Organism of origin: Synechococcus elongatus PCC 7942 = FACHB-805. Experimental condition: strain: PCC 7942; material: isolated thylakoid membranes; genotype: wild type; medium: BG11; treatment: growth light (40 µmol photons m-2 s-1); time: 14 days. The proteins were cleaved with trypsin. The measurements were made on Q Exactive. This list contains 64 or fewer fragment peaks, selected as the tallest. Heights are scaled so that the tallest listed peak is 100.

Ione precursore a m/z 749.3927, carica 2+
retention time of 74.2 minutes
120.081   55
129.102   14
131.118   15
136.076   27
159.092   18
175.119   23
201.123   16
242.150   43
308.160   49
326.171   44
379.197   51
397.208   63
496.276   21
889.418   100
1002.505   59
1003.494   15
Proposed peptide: (-17.03)-QITAVLPYYGYAR
Assignment confidence: highly likely, 90%
Monoisotopic mass: 1496.7664 Da
Mass error: +3.0 ppm
Residues whose order the peaks leave open: Q1-T3, P7-A12
Ion assignments:
imm(Y) 136.08
y1 175.12
b3-H2O 308.16
b3 326.17
b4-H2O 379.20
b4 397.21
b5 496.28
y7 889.42
y8 1002.51